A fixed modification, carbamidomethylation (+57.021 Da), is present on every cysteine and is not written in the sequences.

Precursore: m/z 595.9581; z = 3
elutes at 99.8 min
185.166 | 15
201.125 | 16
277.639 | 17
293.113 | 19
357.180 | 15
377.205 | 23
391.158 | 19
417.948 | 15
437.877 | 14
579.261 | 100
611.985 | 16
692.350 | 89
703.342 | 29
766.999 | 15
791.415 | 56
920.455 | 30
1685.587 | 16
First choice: FQDLGAAYEVLSDTEK
Match probability: 90%
Modified residues: none | Molecular formula: C79H120N18O29 | Mass error: +3.1 ppm | Matched intensity: 79% | Taxon: Ramazzottius varieornatus | Neutral mass: 1784.852 Da | Order taken from the database: F1-D3, L4-A7, S12-D13, T14-K16
Peak annotations:
201.125  LS internal
293.113  YE internal
357.180  QDL internal
377.205  y(3)
391.158  b(3)
579.261  y(5)
692.350  y(6)
703.342  b(7)
791.415  y(7)
920.455  y(8)

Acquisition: Species listed for the study: Ramazzottius varieornatus and Hypsibius exemplaris. The sample: material: storage cells; treatment: starved 48 h. The protease here was trypsin. The peptide ions were fragmented by HCD; the mass spectrometer was Orbitrap Exploris 480.